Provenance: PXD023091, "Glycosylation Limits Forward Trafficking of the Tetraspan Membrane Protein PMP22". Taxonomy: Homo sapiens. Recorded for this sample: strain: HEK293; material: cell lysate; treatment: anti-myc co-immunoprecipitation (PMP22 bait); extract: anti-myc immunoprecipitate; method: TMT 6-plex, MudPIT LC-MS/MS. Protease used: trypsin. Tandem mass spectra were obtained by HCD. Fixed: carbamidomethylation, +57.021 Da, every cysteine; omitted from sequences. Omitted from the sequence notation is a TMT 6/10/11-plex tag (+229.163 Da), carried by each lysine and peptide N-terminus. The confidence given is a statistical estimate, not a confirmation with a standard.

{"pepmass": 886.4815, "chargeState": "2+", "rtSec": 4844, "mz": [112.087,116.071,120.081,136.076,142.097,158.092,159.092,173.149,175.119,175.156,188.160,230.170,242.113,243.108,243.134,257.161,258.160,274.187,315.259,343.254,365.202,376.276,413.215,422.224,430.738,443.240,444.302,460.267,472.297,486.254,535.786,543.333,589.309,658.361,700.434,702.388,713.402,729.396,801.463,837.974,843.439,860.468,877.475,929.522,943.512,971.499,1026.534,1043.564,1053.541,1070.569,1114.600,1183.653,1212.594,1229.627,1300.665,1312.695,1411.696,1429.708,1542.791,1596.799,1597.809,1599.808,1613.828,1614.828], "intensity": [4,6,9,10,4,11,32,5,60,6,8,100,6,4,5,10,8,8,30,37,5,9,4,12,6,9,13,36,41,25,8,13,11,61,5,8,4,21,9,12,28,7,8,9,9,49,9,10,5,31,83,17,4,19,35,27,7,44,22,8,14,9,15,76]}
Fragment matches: 175.12: y1+; 274.19: y2+; 460.27: y3+; 589.31: y4+; 702.39: y5+; 801.46: y6+; 929.52: y7+; 1043.56: y8+; 1114.60: y9+; 1229.63: y10+; 1300.67: y11+; 1429.71: y12+; 343.25: b1+; 472.30: b2+; 543.33: b3+; 658.36: b4+; 729.40: b5+; 843.44: b6+; 971.50: b7+; 1070.57: b8+; 1183.65: b9+; 1312.70: b10+; 158.09: y1-NH3+; 257.16: y2-NH3+; 443.24: y3-NH3+; 1026.53: y8-NH3+; 1212.59: y10-NH3+; 1411.70: y12-H2O+; 1053.54: b8-NH3+; 315.26: a1+; 444.30: a2+; 877.48: prec-H2O++; 243.11: internal NQ; 243.13: internal LE; 413.22: internal ANQV; 112.09: imm(R-NH3); 159.09: imm(W); 230.17: whole tag
Call: LEADANQVLEWVR
Confidence in the match: high
Next best: none found
PTMs: only the fixed ones
Molecular formula: C76[13C]4H127N20[15N]O24
Precursor error: +1.0 ppm
Explained intensity: 75%
Backbone bonds with an ion: 12 of 12
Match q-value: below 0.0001
Protein: Carbohydrate sulfotransferase 14 (CHST14, Q8NCH0)
Location: 302-314
Precursor neutral mass: 1770.948 Da
Stretches of unproven order: none